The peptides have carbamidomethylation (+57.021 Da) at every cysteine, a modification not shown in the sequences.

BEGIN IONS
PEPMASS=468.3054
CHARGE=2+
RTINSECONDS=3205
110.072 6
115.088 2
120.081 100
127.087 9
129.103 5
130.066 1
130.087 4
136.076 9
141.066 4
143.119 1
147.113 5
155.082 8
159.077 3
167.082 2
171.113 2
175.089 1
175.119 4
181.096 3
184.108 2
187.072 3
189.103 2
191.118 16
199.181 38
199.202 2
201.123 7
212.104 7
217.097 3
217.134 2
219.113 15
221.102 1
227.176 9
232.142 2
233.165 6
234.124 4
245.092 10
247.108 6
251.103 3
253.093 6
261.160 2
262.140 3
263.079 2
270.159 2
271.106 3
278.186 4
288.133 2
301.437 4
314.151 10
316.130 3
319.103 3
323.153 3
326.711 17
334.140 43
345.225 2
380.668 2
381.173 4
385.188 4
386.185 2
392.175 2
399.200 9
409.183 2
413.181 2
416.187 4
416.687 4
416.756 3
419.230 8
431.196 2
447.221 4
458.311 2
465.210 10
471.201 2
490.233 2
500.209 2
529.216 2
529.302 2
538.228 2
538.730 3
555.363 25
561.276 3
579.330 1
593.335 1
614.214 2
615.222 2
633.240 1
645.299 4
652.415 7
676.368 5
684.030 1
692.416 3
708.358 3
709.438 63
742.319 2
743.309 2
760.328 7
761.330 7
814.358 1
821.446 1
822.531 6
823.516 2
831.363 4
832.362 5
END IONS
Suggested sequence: LLGPPLLGR 0.99
Molecular formula: C44H78N12O10; Precursor error: -0.1 ppm; Intensity explained: 28%; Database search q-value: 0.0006; Protein match: Monocarboxylate transporter 1b isoform X1 (slc16a1b, A0AC58G6H7); Residues: 379-387; Neutral mass: 934.596 Da; Peptide ends: one end was not made by the enzyme; Order not fixed by the main ion series: none
Labelled peaks: 175.119 -> y1 | 199.181 -> a2 | 227.176 -> b2 | 232.142 -> y2 | 278.186 -> y5^2 | 326.711 -> y6^2 | 345.225 -> y3 | 458.311 -> y4 | 555.363 -> y5 | 652.415 -> y6 | 692.416 -> y7-NH3 | 709.438 -> y7 | 822.531 -> y8

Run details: Sampled organism(s): Danio rerio. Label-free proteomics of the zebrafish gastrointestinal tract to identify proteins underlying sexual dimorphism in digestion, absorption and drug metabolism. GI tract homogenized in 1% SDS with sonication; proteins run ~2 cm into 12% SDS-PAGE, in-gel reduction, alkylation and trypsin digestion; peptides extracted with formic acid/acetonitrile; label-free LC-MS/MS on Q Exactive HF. Proteolysis: trypsin. The spectra come from Q Exactive HF, and fragmentation was by HCD.